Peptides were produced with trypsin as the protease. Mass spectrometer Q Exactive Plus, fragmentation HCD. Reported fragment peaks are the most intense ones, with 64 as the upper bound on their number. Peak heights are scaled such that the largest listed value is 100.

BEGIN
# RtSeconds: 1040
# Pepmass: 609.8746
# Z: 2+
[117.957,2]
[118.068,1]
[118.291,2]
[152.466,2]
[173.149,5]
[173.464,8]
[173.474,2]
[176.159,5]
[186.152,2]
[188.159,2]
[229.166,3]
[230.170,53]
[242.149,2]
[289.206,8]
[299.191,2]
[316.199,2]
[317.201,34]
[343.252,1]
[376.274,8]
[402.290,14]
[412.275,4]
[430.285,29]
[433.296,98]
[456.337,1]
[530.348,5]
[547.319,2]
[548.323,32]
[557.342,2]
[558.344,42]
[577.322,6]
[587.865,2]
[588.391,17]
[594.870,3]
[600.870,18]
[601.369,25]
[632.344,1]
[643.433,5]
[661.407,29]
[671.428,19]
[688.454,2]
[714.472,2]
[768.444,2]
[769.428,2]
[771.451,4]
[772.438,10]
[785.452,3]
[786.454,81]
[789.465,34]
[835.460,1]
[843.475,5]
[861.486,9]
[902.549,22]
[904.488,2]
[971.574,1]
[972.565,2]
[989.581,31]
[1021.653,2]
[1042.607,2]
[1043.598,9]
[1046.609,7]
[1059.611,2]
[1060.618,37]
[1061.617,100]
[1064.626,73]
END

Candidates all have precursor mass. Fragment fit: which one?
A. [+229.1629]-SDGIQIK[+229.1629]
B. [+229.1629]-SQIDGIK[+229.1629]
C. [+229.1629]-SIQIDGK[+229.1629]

Candidate C: [+229.1629]-SIQIDGK[+229.1629]. Matched ions (b and y): 4 for A, 6 for B and 12 for C.

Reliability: 99%
Explained peaks:
- cleaved tag, 230.170
- internal-IQ, 242.149
- a1, 289.206
- b1, 317.201
- y1, 376.274
- a2, 402.290
- b2-H2O, 412.275
- b2, 430.285
- y2, 433.296
- a3, 530.348
- y3, 548.323
- b3, 558.344
- precursor-H2O++, 600.870
- precursor-H2O++ isotope, 601.369
- a4, 643.433
- y4, 661.407
- b4, 671.428
- b5-H2O, 768.444
- b5-NH3, 769.428
- y5-H2O, 771.451
- y5-NH3, 772.438
- b5, 786.454
- y5, 789.465
- b6, 843.475
- y6, 902.549